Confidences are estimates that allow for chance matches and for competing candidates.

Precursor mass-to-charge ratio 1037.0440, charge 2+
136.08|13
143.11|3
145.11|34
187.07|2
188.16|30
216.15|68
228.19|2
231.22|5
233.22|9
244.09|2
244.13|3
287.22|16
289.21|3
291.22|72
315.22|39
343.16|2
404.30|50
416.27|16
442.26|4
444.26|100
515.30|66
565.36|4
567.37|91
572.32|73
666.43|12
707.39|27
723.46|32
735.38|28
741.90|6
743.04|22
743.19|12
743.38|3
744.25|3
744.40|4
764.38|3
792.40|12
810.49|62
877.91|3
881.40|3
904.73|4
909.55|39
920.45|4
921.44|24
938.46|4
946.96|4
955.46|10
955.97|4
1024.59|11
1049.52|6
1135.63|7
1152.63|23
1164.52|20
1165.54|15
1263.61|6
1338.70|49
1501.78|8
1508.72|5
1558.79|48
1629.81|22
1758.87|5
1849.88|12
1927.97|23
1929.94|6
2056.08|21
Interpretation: (itraq4)-AVEAGYGEQDVSGVYLK(itraq4)
P(correct): 0.99
Close rivals: none
Precursor mass error: +3.1 ppm
Backbone bonds with an ion: 16 of 16
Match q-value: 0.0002
Observed mass: 2072.073 Da
Residues whose order the peaks leave open: none
Ion assignments: 136.08 Y immonium; 187.07 internal-GE; 216.15 b(1); 244.09 internal-QD; 244.13 internal-VSG; 287.22 a(2); 291.22 y(1); 315.22 b(2); 343.16 internal-QDV; 404.30 y(2); 416.27 a(3); 444.26 b(3); 515.30 b(4); 567.37 y(3); 572.32 b(5); 666.43 y(4); 707.39 a(6); 723.46 y(5); 735.38 b(6); 792.40 b(7); 810.49 y(6); 909.55 y(7); 920.45 y(16)-18^2; 921.44 b(8); 1024.59 y(8); 1049.52 b(9); 1135.63 y(9)-17; 1152.63 y(9); 1164.52 b(10); 1263.61 b(11); 1338.70 y(11); 1501.78 y(12); 1558.79 y(13); 1629.81 y(14); 1758.87 y(15)

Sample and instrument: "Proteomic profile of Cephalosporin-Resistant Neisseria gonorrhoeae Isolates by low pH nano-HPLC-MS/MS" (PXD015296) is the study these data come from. This one is from Neisseria gonorrhoeae. Conditions of this sample: material: cells; medium: GC agar; time: 20 h growth; extract: whole-cell lysate, tryptic peptides; itraq channels: reference strain ATCC 49226 (114) and three cephalosporin-resistant clinical isolates (115, 116, 117). The protein sample was treated with trypsin for digestion. Spectra from Q Exactive.